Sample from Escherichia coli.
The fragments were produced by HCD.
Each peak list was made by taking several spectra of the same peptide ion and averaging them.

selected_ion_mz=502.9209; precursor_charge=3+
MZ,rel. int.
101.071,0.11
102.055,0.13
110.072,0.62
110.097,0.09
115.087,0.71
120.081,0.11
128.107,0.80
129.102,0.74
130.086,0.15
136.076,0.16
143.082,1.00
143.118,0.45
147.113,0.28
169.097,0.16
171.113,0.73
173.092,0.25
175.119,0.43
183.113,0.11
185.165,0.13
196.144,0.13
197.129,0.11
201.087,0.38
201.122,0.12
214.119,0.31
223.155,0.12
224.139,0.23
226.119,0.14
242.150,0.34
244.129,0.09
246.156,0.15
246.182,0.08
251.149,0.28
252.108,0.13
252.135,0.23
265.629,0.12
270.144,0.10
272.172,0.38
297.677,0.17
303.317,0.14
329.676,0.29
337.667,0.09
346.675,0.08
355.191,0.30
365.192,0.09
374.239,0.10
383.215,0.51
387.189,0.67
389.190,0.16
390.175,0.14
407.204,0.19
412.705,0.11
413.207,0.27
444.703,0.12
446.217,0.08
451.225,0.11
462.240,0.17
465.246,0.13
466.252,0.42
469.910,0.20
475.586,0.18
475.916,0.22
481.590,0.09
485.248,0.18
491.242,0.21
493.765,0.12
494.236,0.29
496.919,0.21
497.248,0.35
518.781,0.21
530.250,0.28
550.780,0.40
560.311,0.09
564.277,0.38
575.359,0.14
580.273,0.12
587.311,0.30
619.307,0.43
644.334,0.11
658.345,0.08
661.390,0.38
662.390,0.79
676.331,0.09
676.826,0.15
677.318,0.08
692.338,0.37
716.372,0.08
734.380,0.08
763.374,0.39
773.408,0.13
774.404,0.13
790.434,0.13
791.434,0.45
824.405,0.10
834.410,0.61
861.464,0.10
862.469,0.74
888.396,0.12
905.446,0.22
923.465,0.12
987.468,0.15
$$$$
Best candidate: (ac)-LNHLVDDKM(ox)HAR 99%
Modifications: acetylation on the N-terminus and oxidation on M9
Elemental formula: C63H103N21O20S
Theoretical neutral mass: 1505.7409 Da
Matched intensity: 41%
Bond coverage: 11 of 11
Protein's organism: Escherichia coli
Annotation: 110.07 is imm H | 128.11 is a1 | 175.12 is y1 | 242.15 is a2 | 246.16 is y2 | 252.14 is b2-H2O | 265.63 is y4++ | 270.14 is b2 | 297.68 is y5-CH4SO++ | 329.68 is y5++ | 355.19 is y6-CH4SO++ | 365.19 is int(NHL) | 383.22 is y3 | 387.19 is y6++ | 389.19 is b3-H2O | 390.18 is b3-NH3 | 407.20 is b3 | 412.71 is y7-CH4SO++ | 413.21 is y10+++ | 444.70 is y7++ | 451.23 is y11+++ | 462.24 is y8-CH4SO++ | 465.25 is int(HLVD) | 466.25 is y4-CH4SO | 481.59 is precursor-CH4SO+++ | 494.24 is y8++ | 496.92 is precursor-H2O+++ | 497.25 is precursor-NH3+++ | 518.78 is y9-CH4SO++ | 530.25 is y4 | 550.78 is y9++ | 587.31 is y10-CH4SO++ | 619.31 is y10++ | 644.33 is y11-CH4SO++ | 658.35 is y5 | 676.33 is y11++ | 716.37 is b6-H2O | 734.38 is b6 | 824.41 is y7-CH4SO | 888.40 is y7 | 923.47 is y8-CH4SO | 987.47 is y8